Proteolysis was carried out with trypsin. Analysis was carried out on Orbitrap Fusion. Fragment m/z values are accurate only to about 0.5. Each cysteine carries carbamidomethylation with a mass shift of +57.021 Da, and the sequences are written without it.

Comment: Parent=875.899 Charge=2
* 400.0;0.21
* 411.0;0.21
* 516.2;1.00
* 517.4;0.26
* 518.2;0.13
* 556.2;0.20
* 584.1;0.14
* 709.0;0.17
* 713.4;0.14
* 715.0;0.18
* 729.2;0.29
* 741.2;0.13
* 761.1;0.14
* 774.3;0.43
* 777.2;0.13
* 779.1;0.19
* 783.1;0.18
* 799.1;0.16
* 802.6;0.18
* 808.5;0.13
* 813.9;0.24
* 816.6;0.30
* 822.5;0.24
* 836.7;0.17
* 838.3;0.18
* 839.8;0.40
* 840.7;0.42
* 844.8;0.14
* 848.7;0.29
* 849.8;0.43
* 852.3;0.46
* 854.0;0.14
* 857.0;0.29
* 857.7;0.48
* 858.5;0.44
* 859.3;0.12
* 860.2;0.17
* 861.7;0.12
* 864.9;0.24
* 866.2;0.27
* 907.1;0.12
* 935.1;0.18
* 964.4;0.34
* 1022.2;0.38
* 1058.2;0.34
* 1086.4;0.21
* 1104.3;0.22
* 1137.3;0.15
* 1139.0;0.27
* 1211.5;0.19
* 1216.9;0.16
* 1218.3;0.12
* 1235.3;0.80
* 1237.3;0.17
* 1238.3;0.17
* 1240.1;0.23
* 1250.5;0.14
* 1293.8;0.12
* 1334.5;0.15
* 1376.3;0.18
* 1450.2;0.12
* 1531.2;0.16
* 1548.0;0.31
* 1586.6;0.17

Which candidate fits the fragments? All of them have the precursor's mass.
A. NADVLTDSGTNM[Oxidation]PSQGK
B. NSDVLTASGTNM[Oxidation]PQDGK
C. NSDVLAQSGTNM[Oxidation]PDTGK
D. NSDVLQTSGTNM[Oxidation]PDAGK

The answer is A.

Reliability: 99%
Labelled peaks:
m/z 516.2: y5
m/z 777.2: y7
m/z 935.1: y9
m/z 1022.2: y10
m/z 1137.3: y11
m/z 1238.3: y12
m/z 400.0: b4
m/z 729.2: b7
m/z 1235.3: b12
m/z 1334.5: y13-NH3
m/z 1586.6: b16-H2O